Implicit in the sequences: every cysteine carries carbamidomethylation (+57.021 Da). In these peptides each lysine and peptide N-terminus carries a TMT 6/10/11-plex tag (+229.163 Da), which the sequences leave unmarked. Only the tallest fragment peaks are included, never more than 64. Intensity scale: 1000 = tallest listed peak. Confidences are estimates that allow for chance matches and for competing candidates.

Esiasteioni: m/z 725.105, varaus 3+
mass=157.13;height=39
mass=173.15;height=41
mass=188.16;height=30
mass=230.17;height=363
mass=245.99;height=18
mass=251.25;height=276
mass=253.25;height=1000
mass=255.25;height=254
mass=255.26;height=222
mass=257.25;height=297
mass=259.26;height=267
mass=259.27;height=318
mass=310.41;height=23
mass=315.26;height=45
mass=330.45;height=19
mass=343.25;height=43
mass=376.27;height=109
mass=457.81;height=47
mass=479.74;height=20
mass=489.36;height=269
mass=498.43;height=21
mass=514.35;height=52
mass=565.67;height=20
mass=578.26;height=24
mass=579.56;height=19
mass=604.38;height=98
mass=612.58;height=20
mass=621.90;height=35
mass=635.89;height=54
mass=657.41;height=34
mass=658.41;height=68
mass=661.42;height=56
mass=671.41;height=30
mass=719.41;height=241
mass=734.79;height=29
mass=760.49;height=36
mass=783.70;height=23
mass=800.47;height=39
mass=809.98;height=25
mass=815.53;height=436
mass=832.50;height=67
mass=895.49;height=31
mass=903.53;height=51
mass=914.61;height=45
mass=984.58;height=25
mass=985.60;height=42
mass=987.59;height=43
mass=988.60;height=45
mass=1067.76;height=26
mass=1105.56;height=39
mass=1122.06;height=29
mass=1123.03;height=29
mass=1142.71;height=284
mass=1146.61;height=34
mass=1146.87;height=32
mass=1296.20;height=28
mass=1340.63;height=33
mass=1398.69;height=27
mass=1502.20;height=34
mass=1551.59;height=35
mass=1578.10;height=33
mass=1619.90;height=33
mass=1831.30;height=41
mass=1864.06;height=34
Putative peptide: IKDVIDQAIDDLK (prob. 0.99)
PTMs: only the fixed ones
Backbone bonds with an ion: 11 of 12
Protein: Adenylate kinase (MGAL_10B025828, A0A8B6CT20)
Stretches of unproven order: K2-D3
Ions assigned: intact tag 230.17 | a1 315.26 | b1 343.25 | y1 376.27 | b4 2+ 457.81 | y2 489.36 | b5 2+ 514.35 | y3 604.38 | b7 2+ 635.89 | b8 2+ 671.41 | y4 719.41 | b3 815.53 | y5 832.50 | y6 903.53 | b4 914.61 | b6 1142.71 | y8 1146.61

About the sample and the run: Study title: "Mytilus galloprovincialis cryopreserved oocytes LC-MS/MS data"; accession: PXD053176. Species of origin: Mytilus galloprovincialis. The sample: material: oocytes; multiplexed conditions: seawater control, DMSO 1.5 M, ethylene glycol 1.5 M, each cryoprotectant with flash freezing or monitored slow freezing; fraction: 5. The proteins had been digested by trypsin. MS/MS acquired on LTQ Orbitrap Elite.